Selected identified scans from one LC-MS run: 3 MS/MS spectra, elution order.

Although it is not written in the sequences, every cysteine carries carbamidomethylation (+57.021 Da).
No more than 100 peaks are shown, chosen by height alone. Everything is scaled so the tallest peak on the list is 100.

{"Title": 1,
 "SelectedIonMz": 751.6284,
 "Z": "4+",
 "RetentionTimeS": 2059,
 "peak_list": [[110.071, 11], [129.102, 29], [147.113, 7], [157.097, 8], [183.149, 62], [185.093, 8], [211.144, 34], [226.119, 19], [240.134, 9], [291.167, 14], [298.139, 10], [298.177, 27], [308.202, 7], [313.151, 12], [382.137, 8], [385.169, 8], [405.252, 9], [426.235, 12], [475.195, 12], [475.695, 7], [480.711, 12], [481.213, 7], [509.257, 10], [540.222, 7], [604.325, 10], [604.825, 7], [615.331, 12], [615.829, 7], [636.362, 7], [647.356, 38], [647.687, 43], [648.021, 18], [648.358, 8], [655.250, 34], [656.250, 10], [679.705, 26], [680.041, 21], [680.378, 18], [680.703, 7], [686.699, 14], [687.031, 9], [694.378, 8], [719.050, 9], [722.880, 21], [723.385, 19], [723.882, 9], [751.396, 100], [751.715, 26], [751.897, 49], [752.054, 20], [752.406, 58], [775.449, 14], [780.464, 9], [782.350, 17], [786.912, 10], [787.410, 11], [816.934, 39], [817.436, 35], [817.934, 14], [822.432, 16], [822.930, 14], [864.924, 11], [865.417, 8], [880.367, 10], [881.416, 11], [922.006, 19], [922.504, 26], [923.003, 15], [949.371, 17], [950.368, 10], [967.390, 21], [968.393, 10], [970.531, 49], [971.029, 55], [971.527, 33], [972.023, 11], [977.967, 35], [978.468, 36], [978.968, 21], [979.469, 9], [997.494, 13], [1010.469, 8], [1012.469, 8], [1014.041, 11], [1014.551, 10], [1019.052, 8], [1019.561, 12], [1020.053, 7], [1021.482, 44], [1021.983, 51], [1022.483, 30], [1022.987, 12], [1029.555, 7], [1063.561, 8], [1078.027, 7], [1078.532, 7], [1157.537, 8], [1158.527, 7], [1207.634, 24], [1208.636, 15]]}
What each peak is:
m/z 147.113: y1+
m/z 291.167: y3+
m/z 997.494: y10+
m/z 1207.634: y12+
m/z 604.325: y12++
m/z 816.934: y16++
m/z 922.006: y18++
m/z 970.531: y19++
m/z 647.356: y19+++
m/z 1019.052: y20++
m/z 679.705: y20+++
m/z 540.222: b4+
m/z 655.250: b5+
m/z 880.367: b7+
m/z 967.390: b8+
m/z 129.102: y1-H2O+
m/z 949.371: b8-H2O+
m/z 475.195: b8-H2O++
m/z 298.139: PAE internal
m/z 313.151: PQS internal
m/z 382.137: HED internal
m/z 405.252: PPPL internal
m/z 426.235: PAEK internal
m/z 110.071: imm(H)
m/z 475.695: b8-H2O++ isotope
m/z 604.825: y12++ isotope
m/z 647.687: y19+++ isotope
m/z 648.021: y19+++ 2nd isotope
m/z 648.358: y19+++ 3rd isotope
m/z 656.250: b5+ isotope
m/z 680.041: y20+++ isotope
m/z 680.378: y20+++ 2nd isotope
m/z 817.436: y16++ isotope
m/z 817.934: y16++ 2nd isotope
m/z 922.504: y18++ isotope
m/z 923.003: y18++ 2nd isotope
m/z 950.368: b8-H2O+ isotope
m/z 968.393: b8+ isotope
m/z 971.029: y19++ isotope
m/z 971.527: y19++ 2nd isotope
m/z 972.023: y19++ 3rd isotope
m/z 1019.561: y20++ isotope
m/z 1208.636: y12+ isotope
Putative peptide: CLHEDPQSPPPLPAEKPIGNTFSTVSGK, secure
Precursor error: +1.2 ppm

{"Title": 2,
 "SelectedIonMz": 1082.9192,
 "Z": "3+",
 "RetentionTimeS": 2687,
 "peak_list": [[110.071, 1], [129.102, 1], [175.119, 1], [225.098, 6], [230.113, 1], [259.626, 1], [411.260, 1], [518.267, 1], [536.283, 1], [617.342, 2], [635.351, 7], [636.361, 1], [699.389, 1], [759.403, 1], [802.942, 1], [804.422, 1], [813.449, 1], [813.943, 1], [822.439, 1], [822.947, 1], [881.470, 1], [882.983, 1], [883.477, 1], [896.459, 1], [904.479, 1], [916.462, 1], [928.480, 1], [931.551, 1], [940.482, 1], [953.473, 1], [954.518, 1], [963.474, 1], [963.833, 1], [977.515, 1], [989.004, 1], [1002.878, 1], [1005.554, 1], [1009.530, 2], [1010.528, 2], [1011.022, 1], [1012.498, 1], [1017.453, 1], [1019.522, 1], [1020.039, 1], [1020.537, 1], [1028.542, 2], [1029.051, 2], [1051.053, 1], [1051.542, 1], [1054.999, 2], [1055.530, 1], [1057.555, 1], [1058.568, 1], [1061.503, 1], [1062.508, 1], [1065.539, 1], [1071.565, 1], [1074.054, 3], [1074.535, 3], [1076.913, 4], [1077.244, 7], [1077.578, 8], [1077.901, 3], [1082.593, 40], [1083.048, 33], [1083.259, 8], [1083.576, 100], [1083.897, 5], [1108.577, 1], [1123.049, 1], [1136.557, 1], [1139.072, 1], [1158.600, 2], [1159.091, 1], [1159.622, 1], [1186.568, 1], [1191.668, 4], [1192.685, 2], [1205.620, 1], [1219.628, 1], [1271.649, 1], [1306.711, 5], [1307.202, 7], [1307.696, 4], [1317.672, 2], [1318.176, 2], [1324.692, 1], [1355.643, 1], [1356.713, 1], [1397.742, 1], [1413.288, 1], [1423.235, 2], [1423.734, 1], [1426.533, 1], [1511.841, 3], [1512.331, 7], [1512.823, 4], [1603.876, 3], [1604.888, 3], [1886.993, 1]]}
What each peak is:
m/z 931.551: y8+
m/z 1191.668: y10+
m/z 1603.876: y14+
m/z 1057.555: y19++
m/z 1306.711: y24++
m/z 1511.841: y28++
m/z 225.098: b2+
m/z 536.283: b5+
m/z 635.351: b6+
m/z 904.479: b9+
m/z 1005.554: b10+
m/z 822.439: b16++
m/z 928.480: b18++
m/z 1028.542: b20++
m/z 1158.600: b22++
m/z 129.102: y1-H2O+
m/z 518.267: b5-H2O+
m/z 617.342: b6-H2O+
m/z 813.449: b16-H2O++
m/z 963.474: b19-NH3++
m/z 1019.522: b20-H2O++
m/z 1020.039: b20-NH3++
m/z 1076.913: precursor-H2O+++
m/z 411.260: PTLV internal
m/z 110.071: imm(H)
m/z 813.943: b16-H2O++ isotope
m/z 822.947: b16++ isotope
m/z 1020.537: b20-NH3++ isotope
m/z 1029.051: b20++ isotope
m/z 1077.244: precursor-H2O+++ isotope
m/z 1077.578: precursor-H2O+++ 2nd isotope
m/z 1307.202: y24++ isotope
m/z 1307.696: y24++ 2nd isotope
m/z 1512.331: y28++ isotope
m/z 1512.823: y28++ 2nd isotope
m/z 1604.888: y14+ isotope
Putative peptide: HSPTLVPTATKPDAVQPDSLPYPQYLAVIK, probable
Precursor error: +0.7 ppm

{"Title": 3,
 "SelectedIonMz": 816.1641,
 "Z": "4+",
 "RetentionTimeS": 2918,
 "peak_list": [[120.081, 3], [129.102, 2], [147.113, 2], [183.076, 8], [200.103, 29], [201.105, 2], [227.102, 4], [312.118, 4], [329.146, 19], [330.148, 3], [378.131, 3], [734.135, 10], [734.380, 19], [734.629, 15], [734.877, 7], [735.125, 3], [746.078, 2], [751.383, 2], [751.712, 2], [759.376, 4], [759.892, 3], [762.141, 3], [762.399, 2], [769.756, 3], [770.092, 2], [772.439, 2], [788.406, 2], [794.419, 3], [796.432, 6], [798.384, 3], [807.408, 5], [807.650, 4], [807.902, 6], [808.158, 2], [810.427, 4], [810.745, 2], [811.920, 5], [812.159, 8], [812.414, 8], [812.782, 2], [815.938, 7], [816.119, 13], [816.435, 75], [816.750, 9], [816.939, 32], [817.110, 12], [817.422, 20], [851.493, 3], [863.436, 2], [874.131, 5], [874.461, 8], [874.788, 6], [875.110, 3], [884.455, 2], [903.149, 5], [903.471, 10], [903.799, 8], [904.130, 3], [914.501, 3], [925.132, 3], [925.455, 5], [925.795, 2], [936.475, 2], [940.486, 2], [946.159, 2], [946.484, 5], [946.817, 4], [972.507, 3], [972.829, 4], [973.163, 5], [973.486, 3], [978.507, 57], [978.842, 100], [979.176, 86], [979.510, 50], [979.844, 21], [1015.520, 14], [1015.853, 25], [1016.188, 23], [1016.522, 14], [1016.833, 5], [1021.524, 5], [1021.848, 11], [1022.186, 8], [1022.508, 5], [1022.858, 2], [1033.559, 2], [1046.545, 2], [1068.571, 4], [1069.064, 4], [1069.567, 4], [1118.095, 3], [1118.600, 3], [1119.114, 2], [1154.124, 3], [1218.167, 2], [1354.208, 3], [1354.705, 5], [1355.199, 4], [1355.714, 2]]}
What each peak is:
m/z 147.113: y1+
m/z 1068.571: y18++
m/z 1118.095: y19++
m/z 874.131: y23+++
m/z 1354.208: y24++
m/z 903.149: y24+++
m/z 946.159: y25+++
m/z 978.507: y26+++
m/z 734.135: y26++++
m/z 1021.524: y27+++
m/z 200.103: b2+
m/z 329.146: b3+
m/z 129.102: y1-H2O+
m/z 183.076: b2-NH3+
m/z 312.118: b3-NH3+
m/z 811.920: precursor-NH3++++
m/z 201.105: b2+ isotope
m/z 330.148: b3+ isotope
m/z 734.380: y26++++ isotope
m/z 734.629: y26++++ 2nd isotope
m/z 734.877: y26++++ 3rd isotope
m/z 874.461: y23+++ isotope
m/z 978.842: y26+++ isotope
m/z 979.176: y26+++ 2nd isotope
m/z 979.510: y26+++ 3rd isotope
m/z 1069.064: y18++ isotope
m/z 1069.567: y18++ 2nd isotope
m/z 1118.600: y19++ isotope
m/z 1354.705: y24++ isotope
m/z 1355.199: y24++ 2nd isotope
Putative peptide: AQEPESGEQAVAAVEALEREPGRPWQWLK, probable
Precursor error: +1.8 ppm

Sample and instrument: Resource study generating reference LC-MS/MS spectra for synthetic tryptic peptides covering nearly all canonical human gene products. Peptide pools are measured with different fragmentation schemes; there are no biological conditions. Sample conditions: run type: standard. Fragmentation: HCD. The sample consists of synthetic peptides.